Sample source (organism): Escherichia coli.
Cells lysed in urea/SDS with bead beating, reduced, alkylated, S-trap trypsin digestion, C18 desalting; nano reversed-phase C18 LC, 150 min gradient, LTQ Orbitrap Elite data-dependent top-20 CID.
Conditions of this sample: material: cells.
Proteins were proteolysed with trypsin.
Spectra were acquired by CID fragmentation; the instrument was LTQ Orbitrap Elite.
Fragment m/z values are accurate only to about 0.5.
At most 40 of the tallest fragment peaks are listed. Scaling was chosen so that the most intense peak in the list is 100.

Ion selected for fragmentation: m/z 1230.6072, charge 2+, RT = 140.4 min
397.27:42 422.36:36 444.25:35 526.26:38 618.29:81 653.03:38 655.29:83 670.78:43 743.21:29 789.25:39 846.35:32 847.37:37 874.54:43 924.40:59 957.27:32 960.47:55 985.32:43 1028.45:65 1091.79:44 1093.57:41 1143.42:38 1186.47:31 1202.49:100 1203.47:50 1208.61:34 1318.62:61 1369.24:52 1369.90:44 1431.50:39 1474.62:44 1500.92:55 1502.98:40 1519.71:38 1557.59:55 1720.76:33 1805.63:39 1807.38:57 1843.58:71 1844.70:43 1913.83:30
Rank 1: [Gln->pyro-Glu]-QREEESVTSLVQMGGVEAIGMAR - confident
Elemental formula: C101H170N30O37S2; Error: +8.7 ppm; Backbone bonds with an ion: 11 of 22; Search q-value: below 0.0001; Residues whose order the peaks leave open: Q1-E3, S6-S9, V11-Q12, V16-E17, I19-R23
Marked peaks: 618.29 -> y6+; 846.35 -> y8+; 960.47 -> y10+; 1091.79 -> y11+; 1318.62 -> y13+; 1431.50 -> y14+; 1805.63 -> y18+; 397.27 -> b3+; 526.26 -> b4+; 655.29 -> b5+; 1557.59 -> b14+; 1913.83 -> b18+; 924.40 -> b8-H2O+